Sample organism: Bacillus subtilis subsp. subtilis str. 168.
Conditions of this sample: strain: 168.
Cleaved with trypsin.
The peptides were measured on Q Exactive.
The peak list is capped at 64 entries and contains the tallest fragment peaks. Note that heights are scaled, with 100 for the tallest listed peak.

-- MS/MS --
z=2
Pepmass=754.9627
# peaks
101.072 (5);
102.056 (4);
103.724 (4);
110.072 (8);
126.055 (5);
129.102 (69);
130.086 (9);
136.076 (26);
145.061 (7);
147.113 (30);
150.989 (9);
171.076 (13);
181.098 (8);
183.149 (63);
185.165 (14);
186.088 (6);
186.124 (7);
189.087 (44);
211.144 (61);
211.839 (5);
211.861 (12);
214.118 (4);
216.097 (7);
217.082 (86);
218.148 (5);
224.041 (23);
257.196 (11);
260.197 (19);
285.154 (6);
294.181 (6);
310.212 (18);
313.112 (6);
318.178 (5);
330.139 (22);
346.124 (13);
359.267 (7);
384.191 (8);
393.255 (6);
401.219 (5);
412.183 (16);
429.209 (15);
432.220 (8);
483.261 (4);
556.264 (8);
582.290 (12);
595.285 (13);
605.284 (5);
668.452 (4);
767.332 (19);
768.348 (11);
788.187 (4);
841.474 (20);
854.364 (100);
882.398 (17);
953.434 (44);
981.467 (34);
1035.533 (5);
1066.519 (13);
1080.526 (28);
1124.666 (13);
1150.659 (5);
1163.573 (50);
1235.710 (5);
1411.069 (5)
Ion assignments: y1-H2O (129.102) | y1 (147.113) | y8 (841.474) | y2 (260.197) | y11 (1124.666) | b2 (257.196) | y1-NH3 (130.086) | y3 (359.267) | y12-NH3 (1235.710) | immonium Q (101.072) | b11 (1150.659) | b6 (668.452)
Proposed sequence: KKQGILPDNGVVLK
Estimated probability: 90%
Not ruled out: none found
PTMs: none | Molecular formula: C68H121N19O19 | Monoisotopic mass: 1507.9086 Da | Share of listed intensity explained: 18% | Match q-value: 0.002 | Taxon: Bacillus subtilis | Precursor neutral mass: 1507.911 Da